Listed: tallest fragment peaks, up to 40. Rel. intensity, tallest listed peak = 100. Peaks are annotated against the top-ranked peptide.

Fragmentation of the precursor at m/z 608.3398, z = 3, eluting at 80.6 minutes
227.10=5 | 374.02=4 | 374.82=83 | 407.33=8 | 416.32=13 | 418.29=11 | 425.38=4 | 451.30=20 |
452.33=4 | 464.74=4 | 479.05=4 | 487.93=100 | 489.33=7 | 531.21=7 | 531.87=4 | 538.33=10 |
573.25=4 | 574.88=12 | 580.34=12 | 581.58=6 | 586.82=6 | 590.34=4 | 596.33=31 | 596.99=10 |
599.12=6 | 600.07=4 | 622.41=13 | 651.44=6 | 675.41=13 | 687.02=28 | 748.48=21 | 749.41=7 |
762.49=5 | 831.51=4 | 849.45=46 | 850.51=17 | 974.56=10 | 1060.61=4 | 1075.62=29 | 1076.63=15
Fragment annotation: y1 +K[+304.2071] at 451.30, y2 +E at 580.34, y3 +A at 651.44, y4 +P at 748.48, y4++ at 374.82, y6 +PE at 974.56, y6++ at 487.93, y7++ +S at 531.21, y8++ +S at 574.88, b2 +[+304.2071]-SP at 489.33, b4 +SV at 675.41, b5 +S at 762.49, b6 +S at 849.45, b6++ at 425.38, b8 +PE at 1075.62, b8++ at 538.33, b9++ +P at 586.82, b10++ +A at 622.41, b11++ +E at 687.02, b6-H2O at 831.51, b6-H2O++ at 416.32, b7-H2O++ at 464.74, y1 isotope at 452.33, y4 isotope at 749.41, b6 isotope at 850.51, b8 isotope at 1076.63
First choice: [+304.2071]-SPSVSSPEPAEK[+304.2071] (confidence 0.99)
PTMs: a TMTpro tag on the N-terminus and a TMTpro tag on K12
Chemical formula: C67[13C]14H133N15[15N]4O27
Calculated mass: 1821.9969 Da
Matched intensity: 83%
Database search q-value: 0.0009
Organism: Homo sapiens
Observed mass: 1821.998 Da
Residues whose order the peaks leave open: S1-P2, S3-V4, P7-E8

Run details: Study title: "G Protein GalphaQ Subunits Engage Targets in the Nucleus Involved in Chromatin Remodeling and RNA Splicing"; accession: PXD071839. Sample from Homo sapiens. Biotin labeling (500 µM, 1 h), streptavidin pulldown, on-bead trypsin digestion, TMT10plex labeling, high-pH reversed-phase fractionation into 8 fractions; nano-LC C18 on Orbitrap Fusion with multinotch SPS-MS3; Proteome Discoverer 2.4. Conditions of this sample: strain: HEK293A; material: cells; extract: streptavidin pulldown of biotinylated proteins; multiplexed conditions: Galphaq(Q209L)-TurboID, Galphaq(wild type)-TurboID, TurboID-CaaX control. Digestion of the proteins employed trypsin. Instrument: Orbitrap Fusion, CID. Fragment m/z values are accurate only to about 0.5.